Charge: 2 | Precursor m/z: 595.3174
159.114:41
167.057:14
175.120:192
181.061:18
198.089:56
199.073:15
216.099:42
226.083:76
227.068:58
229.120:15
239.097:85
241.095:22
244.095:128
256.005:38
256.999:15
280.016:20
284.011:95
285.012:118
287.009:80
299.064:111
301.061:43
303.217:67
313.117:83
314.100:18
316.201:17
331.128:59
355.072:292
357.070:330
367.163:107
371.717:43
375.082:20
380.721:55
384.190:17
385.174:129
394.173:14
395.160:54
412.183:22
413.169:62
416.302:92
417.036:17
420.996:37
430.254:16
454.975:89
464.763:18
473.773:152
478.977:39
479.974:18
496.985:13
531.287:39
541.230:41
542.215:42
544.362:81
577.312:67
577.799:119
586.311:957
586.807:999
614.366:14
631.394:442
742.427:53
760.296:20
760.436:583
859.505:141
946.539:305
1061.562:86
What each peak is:
175.120 → y1+ +R
303.217 → y2+ +K
416.302 → y3+ +L
544.362 → y4+ +Q
631.394 → y5+ +S
316.201 → y5++
760.436 → y6+ +E
380.721 → y6++
859.505 → y7+ +V
430.254 → y7++
946.539 → y8+ +S
473.773 → y8++
1061.562 → y9+ +D
531.287 → y9++
244.095 → b2+ +QD
331.128 → b3+ +S
614.366 → y5-NH3+
742.427 → y6-H2O+
371.717 → y6-H2O++
464.763 → y8-H2O++
226.083 → b2-H2O+
227.068 → b2-NH3+
313.117 → b3-H2O+
314.100 → b3-NH3+
412.183 → b4-H2O+
413.169 → b4-NH3+
541.230 → b5-H2O+
542.215 → b5-NH3+
216.099 → a2+
586.311 → precursor-H2O++
586.807 → precursor-NH3++
229.120 → internal VE
Assignment: QDSVESQLKR [confident]
PTMs: none
Molecular formula: C48H84N16O19
Intensity explained: 70%
From protein: EEIG family member 2 (EEIG2, Q5T8I3)
Species: Homo sapiens

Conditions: The sample material stems from Homo sapiens. The sample was digested using trypsin. Fragmented using HCD.